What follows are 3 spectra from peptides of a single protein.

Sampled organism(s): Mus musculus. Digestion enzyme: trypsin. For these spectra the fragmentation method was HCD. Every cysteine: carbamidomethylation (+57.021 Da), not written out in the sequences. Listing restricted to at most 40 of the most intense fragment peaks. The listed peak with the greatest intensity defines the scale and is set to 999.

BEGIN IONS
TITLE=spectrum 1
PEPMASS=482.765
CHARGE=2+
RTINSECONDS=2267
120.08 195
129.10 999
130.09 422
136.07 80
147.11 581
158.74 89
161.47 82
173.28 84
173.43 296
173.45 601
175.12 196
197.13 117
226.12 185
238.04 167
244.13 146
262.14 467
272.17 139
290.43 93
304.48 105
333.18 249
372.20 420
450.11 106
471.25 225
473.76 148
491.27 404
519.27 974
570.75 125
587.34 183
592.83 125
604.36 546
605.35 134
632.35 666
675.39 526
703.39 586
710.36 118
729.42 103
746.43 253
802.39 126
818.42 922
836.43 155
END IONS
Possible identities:
#1 RSQFLADK (near certain)
Peak annotations: 147.11 = y1, 262.14 = y2, 333.18 = y3, 372.20 = b3, 519.27 = b4, 632.35 = b5, 703.39 = b6, 818.42 = b7, 129.10 = y1-H2O, 130.09 = y1-NH3, 244.13 = y2-H2O, 491.27 = a4, 604.36 = a5, 675.39 = a6, 473.76 = precursor-H2O(2+), 120.08 = imm F

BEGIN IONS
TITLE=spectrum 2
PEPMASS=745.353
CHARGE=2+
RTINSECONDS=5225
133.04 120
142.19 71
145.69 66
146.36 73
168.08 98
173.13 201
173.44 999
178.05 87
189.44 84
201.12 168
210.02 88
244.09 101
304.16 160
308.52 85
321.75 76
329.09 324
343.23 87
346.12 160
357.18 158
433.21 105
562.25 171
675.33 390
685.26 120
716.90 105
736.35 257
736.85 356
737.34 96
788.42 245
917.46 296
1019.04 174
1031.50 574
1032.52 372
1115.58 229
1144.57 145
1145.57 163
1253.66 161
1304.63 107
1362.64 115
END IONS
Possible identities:
#1 QGCINEIIEEER (near certain)
Peak annotations: 304.16 = y2, 433.21 = y3, 562.25 = y4, 675.33 = y5, 788.42 = y6, 917.46 = y7, 1031.50 = y8, 1144.57 = y9, 1304.63 = y10, 346.12 = b3, 168.08 = b2-H2O, 329.09 = b3-NH3, 685.26 = b6-NH3, 736.35 = precursor-H2O(2+), 736.85 = precursor-NH3(2+), 244.09 = internal-NE, 133.04 = imm C(cam), 1145.57 = y9 13C

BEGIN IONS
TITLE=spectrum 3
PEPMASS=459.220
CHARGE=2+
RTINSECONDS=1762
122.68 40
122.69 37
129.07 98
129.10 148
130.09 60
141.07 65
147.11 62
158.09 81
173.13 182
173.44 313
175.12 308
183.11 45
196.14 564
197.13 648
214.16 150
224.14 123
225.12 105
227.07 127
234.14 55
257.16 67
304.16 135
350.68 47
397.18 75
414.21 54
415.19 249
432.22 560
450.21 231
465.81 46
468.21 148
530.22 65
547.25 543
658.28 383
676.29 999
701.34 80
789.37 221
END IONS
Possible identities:
#1 QLEDQER (near certain)
Peak annotations: 175.12 = y1, 304.16 = y2, 432.22 = y3, 547.25 = y4, 676.29 = y5, 789.37 = y6, 158.09 = y1-NH3, 414.21 = y3-H2O, 415.19 = y3-NH3, 530.22 = y4-NH3, 658.28 = y5-H2O, 224.14 = b2-H2O, 225.12 = b2-NH3, 468.21 = b4-H2O, 214.16 = a2, 450.21 = precursor-H2O(2+)

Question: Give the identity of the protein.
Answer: Meiosis-specific nuclear structural protein 1 (Mns1, Q61884).

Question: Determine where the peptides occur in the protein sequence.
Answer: QLEDQER (194-200), RSQFLADK (416-423), QGCINEIIEEER (437-448).

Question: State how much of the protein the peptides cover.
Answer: Sequence coverage: 27/491 residues, 5%.